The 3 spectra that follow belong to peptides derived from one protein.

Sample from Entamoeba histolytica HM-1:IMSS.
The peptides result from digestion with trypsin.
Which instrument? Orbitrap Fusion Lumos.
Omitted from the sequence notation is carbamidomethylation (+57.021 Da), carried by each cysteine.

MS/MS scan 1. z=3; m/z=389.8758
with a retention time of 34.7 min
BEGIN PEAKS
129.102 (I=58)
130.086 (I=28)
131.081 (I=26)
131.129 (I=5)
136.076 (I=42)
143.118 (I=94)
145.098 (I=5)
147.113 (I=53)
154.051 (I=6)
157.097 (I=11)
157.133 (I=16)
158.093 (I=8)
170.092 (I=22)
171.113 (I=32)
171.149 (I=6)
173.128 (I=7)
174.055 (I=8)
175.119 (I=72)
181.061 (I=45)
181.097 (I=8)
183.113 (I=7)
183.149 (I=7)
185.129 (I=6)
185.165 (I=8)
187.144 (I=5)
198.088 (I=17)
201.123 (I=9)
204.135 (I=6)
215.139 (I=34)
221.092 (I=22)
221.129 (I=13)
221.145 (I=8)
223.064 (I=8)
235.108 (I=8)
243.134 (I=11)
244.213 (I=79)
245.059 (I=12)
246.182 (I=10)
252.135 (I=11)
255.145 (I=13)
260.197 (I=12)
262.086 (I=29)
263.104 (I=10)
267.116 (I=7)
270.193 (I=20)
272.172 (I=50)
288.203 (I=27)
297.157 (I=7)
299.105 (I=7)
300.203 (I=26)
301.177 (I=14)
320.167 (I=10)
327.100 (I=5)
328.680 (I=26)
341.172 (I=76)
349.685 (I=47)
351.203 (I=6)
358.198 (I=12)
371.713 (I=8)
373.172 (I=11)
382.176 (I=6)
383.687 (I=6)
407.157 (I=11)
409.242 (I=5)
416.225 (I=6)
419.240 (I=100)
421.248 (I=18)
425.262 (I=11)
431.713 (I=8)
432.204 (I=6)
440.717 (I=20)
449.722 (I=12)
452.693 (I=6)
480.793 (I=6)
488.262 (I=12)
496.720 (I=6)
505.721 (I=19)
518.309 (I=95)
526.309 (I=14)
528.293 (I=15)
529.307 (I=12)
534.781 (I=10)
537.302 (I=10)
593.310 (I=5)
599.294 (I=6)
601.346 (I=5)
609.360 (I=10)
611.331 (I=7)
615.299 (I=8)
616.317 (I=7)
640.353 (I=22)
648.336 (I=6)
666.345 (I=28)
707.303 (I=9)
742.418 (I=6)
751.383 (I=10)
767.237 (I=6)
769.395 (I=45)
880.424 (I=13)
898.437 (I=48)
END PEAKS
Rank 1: VGLEENTHIR
Confidence in the match: high
Annotated peaks:
- y1, 175.119
- a2, 129.102
- y7, 898.437
- y6, 769.395
- y2, 288.203
- y5, 640.353
- y2-18, 270.193
- y4, 526.309
- y4-17^2, 255.145
- b8, 880.424
- y7^2, 449.722
- b2, 157.097
- y3, 425.262
- y6-18, 751.383
- y1-17, 158.093

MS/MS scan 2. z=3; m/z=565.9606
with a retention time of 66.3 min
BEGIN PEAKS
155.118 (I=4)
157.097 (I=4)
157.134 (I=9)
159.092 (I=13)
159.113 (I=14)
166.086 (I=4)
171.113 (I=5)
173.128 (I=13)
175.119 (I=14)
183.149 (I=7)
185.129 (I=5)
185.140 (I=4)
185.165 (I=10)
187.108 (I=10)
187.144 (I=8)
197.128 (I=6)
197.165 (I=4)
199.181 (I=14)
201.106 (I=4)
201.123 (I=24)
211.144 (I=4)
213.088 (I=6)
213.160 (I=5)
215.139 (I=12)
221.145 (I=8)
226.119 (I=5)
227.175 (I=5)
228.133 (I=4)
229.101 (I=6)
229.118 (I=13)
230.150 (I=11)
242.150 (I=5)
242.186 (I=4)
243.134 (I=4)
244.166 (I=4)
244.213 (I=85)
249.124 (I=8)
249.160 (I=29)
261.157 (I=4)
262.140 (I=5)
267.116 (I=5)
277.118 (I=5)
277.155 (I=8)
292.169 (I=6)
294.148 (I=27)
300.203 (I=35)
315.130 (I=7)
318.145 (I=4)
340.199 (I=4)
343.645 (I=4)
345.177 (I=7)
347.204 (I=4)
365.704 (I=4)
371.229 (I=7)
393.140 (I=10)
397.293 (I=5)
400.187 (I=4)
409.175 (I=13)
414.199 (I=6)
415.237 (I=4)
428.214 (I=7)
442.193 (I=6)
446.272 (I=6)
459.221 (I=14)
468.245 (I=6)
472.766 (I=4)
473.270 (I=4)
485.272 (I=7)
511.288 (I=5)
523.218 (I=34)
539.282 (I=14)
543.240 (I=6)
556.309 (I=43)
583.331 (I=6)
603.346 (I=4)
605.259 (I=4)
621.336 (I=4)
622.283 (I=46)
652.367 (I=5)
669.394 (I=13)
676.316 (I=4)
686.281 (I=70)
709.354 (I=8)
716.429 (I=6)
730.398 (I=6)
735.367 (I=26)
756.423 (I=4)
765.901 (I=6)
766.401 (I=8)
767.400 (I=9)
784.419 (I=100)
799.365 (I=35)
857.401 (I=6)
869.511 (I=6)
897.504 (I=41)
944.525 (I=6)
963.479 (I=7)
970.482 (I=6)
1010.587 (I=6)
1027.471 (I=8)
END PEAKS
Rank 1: KIENALDILYNDM[Oxidation]K
Confidence in the match: high
Annotated peaks:
- b7, 784.419
- y5, 686.281
- y5-64, 622.283
- b5, 556.309
- b8, 897.504
- y6, 799.365
- y4, 523.218
- y2, 294.148
- y6-64, 735.367
- b5-17, 539.282
- y4-64, 459.221
- y3, 409.175
- b6, 669.394
- y2-64, 230.150
- int(YND), 393.140
- b7-17, 767.400
- y8, 1027.471
- y3-64, 345.177
- b4, 485.272
- int(IENA), 428.214
- int(ENA), 315.130
- b3, 371.229
- y8-64, 963.479
- b4-17, 468.245
- b9, 1010.587
- a8, 869.511
- int(NALD), 414.199
- b6-17, 652.367
- y2-17, 277.118
- y6^2, 400.187
- b2, 242.186
- y5^2, 343.645
- a7, 756.423

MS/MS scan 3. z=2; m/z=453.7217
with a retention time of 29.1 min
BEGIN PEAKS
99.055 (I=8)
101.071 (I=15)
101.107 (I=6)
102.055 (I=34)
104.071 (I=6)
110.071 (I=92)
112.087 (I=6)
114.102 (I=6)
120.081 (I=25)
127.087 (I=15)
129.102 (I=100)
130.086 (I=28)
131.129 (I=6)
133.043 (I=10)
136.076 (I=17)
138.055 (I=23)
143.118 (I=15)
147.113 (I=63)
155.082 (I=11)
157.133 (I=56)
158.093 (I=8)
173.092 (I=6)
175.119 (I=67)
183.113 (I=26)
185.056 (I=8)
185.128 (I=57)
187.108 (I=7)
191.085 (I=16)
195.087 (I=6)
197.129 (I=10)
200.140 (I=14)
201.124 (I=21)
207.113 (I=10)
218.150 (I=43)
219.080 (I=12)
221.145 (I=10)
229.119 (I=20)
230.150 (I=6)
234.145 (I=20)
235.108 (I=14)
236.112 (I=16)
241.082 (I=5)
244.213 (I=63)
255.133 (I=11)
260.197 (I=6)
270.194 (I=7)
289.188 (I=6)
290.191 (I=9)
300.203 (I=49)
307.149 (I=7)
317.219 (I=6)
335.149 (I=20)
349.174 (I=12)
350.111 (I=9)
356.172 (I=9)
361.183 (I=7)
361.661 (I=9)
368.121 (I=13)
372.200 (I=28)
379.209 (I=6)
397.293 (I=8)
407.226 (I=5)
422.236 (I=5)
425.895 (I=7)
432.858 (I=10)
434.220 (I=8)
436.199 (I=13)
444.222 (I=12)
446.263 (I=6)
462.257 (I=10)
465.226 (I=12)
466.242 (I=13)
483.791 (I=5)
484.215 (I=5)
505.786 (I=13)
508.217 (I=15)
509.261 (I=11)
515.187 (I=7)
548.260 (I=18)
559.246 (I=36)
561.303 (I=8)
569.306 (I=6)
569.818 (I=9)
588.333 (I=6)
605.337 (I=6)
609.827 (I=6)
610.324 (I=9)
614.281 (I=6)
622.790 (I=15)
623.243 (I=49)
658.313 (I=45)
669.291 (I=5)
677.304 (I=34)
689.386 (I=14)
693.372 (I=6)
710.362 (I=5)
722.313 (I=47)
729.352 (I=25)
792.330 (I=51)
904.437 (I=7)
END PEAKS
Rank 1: LAVDM[Oxidation]ADR
Confidence in the match: high
Annotated peaks:
- y1, 175.119
- b2, 185.128
- a2, 157.133
- y5, 623.243
- y6, 722.313
- y6-64, 658.313
- y5-64, 559.246
- y7-64, 729.352
- y4, 508.217
- y4-64, 444.222
- y6^2, 361.661
- y1-17, 158.093
- y3, 361.183
- imm. R-17, 112.087

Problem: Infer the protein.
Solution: Uncharacterized protein (EHI_188170, C4M191).

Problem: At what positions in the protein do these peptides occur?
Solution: KIENALDILYNDMK (56-69), LAVDMADR (70-77), VGLEENTHIR (130-139).

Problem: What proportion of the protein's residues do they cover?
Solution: They cover 11% of the protein, 32 of its 302 residues.